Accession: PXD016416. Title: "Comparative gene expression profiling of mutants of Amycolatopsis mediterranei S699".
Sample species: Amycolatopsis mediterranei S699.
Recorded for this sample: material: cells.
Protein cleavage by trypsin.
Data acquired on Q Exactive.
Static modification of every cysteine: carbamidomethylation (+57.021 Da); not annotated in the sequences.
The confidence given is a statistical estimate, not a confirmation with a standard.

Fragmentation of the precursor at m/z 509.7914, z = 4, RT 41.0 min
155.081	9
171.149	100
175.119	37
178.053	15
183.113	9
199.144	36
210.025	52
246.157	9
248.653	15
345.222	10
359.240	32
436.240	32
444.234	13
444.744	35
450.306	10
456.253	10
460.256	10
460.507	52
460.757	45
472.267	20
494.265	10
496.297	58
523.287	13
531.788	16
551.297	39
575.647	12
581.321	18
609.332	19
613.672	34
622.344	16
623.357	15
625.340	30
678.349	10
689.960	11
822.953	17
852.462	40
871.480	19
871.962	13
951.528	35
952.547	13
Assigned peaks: 175.12 [y1 +R] | 246.16 [y2 +A] | 359.24 [y3 +L] | 496.30 [y4 +H] | 248.65 [y4^2+] | 625.34 [y5 +E] | 852.46 [y7 +NI] | 951.53 [y8 +V] | 460.26 [y17^4+] | 199.14 [b2 +VV] | 531.79 [y9-17^2+] | 171.15 [a2] | 155.08 [internal PG] | 523.29 [internal PPGTGI]
Best hit: VVPPGTGIVHQVNIEHLAR
Match probability: 90%
Not ruled out: nothing close
Calculated mass: 2035.1327 Da | Mass error: +1.9 ppm | Species: Amycolatopsis mediterranei | Neutral mass: 2035.136 Da